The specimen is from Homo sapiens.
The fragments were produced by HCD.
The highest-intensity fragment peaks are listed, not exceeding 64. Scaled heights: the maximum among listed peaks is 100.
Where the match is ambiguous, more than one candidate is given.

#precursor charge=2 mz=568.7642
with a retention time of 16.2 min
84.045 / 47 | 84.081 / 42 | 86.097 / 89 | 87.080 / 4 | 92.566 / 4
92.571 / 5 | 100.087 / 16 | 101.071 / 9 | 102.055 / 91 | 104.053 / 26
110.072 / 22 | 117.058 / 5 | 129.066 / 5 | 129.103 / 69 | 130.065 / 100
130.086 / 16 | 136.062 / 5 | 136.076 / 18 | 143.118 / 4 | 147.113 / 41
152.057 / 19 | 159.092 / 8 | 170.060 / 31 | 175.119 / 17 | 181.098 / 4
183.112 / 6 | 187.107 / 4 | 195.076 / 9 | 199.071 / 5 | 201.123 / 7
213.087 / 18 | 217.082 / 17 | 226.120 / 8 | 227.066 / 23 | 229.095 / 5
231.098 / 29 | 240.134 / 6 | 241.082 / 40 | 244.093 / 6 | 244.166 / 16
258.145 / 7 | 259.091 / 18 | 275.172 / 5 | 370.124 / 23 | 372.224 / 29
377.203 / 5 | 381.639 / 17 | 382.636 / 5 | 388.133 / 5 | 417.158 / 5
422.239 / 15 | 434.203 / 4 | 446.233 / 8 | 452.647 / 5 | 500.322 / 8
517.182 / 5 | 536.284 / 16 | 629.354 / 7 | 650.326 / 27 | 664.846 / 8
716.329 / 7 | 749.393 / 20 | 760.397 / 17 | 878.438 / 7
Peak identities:
147.11: y1 +K
275.17: y2 +Q
422.24: y3 +F
536.28: y4 +N
650.33: y5 +N
749.39: y6 +V
878.44: y7 +E
259.09: b2 +EE
388.13: b3 +E
129.10: y1-H2O
130.09: y1-NH3
258.15: y2-NH3
241.08: b2-H2O
370.12: b3-H2O
102.06: a1
231.10: a2
84.05: E-H2O immonium
84.08: K-NH3 immonium
101.07: Q immonium
Assignment: EEEVNNFQK [very strong, 99%]
Mods: none | Molecular formula: C48H73N13O19 | Monoisotopic mass: 1135.5146 Da | Precursor error: -0.6 ppm | Intensity explained: 45% | Protein's organism: Homo sapiens | Order not shown by the fragments: none